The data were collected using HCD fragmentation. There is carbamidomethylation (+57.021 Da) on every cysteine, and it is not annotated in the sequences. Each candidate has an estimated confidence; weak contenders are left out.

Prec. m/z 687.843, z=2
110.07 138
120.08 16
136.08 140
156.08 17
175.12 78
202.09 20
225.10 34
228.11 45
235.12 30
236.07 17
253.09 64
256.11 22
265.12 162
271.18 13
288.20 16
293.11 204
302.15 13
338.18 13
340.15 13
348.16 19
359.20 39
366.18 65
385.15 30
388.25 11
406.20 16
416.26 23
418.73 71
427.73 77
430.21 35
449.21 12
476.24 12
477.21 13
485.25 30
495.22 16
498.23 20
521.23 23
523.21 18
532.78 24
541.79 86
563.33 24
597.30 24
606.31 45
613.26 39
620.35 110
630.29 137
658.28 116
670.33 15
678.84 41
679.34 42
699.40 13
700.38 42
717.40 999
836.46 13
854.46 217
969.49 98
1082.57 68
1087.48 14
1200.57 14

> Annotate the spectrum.
| m/z | ion |
|---|---|
| 717.40 | y6 |
| 854.46 | y7 |
| 293.11 | b2 |
| 265.12 | a2 |
| 136.08 | immonium Y |
| 110.07 | immonium H |
| 630.29 | a5 |
| 658.28 | b5 |
| 620.35 | y5 |
| 969.49 | y8 |
| 541.79 | y9²⁺ |
| 175.12 | y1 |
| 427.73 | y7²⁺ |
| 1082.57 | y9 |
| 366.18 | internal LDH |
| 253.09 | internal DH |
| 606.31 | y10²⁺ |
| 679.34 | prec-H2O²⁺ 13C |
| 700.38 | y6-NH3 |
| 678.84 | prec-H2O²⁺ |
| 359.20 | y6²⁺ |
| 430.21 | internal PGFQ |
| 225.10 | internal DH-CO |
| 485.25 | y8²⁺ |
| 235.12 | internal HP |
| 532.78 | y9-H2O²⁺ |
| 597.30 | y10-H2O²⁺ |
| 563.33 | y4 |
| 521.23 | b4 |
| 416.26 | y3 |
| 406.20 | b3 |
| 495.22 | internal ELDH |
| 120.08 | immonium F |
| 288.20 | y2 |
| 1087.48 | b9 |
| 1200.57 | b10 |
| 302.15 | internal PGF |
| 271.18 | y2-NH3 |
| 476.24 | y8-H2O²⁺ |

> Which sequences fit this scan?
YELDHPGFQIR
Estimated confidence: near certain

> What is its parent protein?
CCR4-NOT transcription complex subunit 1 (CNOT1, A5YKK6), residues 359 to 369.